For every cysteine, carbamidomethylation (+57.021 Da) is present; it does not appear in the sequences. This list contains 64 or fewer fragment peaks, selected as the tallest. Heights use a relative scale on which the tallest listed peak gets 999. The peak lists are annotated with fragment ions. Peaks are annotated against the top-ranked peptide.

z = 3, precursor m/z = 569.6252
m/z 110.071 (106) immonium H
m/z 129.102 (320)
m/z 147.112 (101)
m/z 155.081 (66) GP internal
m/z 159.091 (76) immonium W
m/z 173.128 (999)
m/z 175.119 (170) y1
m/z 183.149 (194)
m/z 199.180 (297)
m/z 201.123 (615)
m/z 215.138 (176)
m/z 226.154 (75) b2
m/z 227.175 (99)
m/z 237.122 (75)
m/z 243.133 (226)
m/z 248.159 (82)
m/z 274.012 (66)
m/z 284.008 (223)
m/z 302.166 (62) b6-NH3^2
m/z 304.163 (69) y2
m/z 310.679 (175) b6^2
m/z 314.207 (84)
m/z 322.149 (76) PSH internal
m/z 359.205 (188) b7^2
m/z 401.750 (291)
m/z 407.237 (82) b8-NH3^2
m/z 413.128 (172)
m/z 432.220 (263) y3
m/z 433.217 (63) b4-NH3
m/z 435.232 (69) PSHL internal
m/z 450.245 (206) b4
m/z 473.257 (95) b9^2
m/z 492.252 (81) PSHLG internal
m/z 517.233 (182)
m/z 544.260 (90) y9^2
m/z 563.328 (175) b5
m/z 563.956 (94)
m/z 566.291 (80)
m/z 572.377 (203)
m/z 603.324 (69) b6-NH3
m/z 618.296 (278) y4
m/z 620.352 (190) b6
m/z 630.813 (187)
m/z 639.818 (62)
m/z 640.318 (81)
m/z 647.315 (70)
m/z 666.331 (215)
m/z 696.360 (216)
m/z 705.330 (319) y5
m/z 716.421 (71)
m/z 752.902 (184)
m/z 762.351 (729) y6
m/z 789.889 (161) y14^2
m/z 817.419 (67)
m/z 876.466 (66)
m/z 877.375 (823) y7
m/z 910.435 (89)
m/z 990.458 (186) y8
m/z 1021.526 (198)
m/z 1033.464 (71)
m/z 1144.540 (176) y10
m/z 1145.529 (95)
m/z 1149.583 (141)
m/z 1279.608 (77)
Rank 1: KPSHLGPLDGSWQER
ID confidence: 0.99
Alternative assignments: none found
Modifications: none; Chemical formula: C75H115N23O23; Monoisotopic mass: 1705.8536 Da; Mass error: +0.1 ppm; Backbone bonds with an ion: 13 of 14; Protein match: tRNA (uracil-5-)-methyltransferase homolog B (TRMT2B, Q96GJ1); Location: 69-83; Stretches of unproven order: S3-H4

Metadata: The sample comes from Homo sapiens. Protease for the digest: trypsin. Fragmentation | HCD.